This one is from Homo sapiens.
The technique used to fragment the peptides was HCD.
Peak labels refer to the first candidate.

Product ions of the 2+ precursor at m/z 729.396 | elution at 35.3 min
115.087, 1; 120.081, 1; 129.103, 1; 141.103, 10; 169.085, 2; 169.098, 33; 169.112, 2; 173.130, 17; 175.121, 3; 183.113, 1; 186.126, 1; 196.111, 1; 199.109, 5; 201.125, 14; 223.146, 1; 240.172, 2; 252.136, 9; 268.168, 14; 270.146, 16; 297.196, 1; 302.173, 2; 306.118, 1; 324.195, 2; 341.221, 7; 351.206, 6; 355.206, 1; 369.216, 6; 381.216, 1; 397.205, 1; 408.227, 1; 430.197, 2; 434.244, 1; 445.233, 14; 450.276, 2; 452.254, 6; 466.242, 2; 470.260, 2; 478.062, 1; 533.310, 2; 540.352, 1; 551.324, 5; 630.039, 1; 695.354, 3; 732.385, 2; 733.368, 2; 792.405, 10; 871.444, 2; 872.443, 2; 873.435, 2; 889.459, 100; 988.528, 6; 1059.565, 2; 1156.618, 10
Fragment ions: y1 +R = 175.121, y4 +FGS = 466.242, y6 +TQ = 695.354, y7 +P = 792.405, y8 +P = 889.459, y8^2 = 445.233, y9 +V = 988.528, y10 +A = 1059.565, y11 +P = 1156.618, b2 +TV = 201.125, b3 +T = 302.173, b5 +PA = 470.260, y8-H2O = 871.444, b2-H2O = 183.113, b4-H2O = 381.216, b5-H2O = 452.254, b6-H2O = 551.324, a2 = 173.130, PA-CO internal = 141.103, PA internal = 169.098, TP internal = 199.109, TPA-H2O internal = 252.136, PAV internal = 268.168, TPA internal = 270.146, VTPA internal = 369.216, F immonium = 120.081
Leading candidate: TVTPAVPPTQFGSR
Match confidence: 99%
Modified residues: none
Molecular formula: C65H104N18O20
Intensity explained: 85%
From protein: Annexin A11 (ANXA11, P50995)
Residues: 178-191
Precursor neutral mass: 1456.777 Da
Residues whose order the peaks leave open: T1-V2, T9-Q10, F11-S13